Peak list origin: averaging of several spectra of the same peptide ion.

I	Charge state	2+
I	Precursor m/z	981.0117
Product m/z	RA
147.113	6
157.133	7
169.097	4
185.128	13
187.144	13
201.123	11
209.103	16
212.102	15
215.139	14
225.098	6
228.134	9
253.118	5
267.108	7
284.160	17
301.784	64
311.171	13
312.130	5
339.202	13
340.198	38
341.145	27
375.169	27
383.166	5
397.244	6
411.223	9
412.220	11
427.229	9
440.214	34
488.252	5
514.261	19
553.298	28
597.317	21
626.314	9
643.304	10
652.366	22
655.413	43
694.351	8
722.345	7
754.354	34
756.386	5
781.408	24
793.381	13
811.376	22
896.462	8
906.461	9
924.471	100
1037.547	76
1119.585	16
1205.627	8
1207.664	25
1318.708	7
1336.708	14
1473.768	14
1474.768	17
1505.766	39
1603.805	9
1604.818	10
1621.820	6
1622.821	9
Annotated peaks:
* 169.097 = internal PA
* 185.128 = y2-H2O
* 187.144 = a2
* 209.103 = internal HA
* 215.139 = b2
* 225.098 = internal SH
* 267.108 = internal HE
* 312.130 = internal SSH
* 340.198 = y3
* 375.169 = b3
* 383.166 = internal SSHA
* 411.223 = internal PALE
* 427.229 = y4
* 488.252 = b4
* 514.261 = y5
* 643.304 = y6
* 754.354 = b6
* 756.386 = y7
* 811.376 = b7
* 1037.547 = b9
* 1205.627 = b11
* 1207.664 = y12
* 1318.708 = b12
* 1336.708 = y13
* 1473.768 = y14
* 1474.768 = y14 M+1
* 1603.805 = b15-H2O
* 1604.818 = b15-H2O M+1
* 1621.820 = b15
* 1622.821 = b15 M+1
Assignment: TLC(cam)LHEGIIPALESSHAL
Certainty: very high
Chemical formula: C86H141N23O27S
Monoisotopic mass: 1960.0088 Da
Backbone bonds with an ion: 12 of 17
Protein's organism: Escherichia coli
Residues whose order the peaks leave open: T1-L2, P10-A11, H16-L18

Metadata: The sample comes from Escherichia coli. Peptides were fragmented with HCD.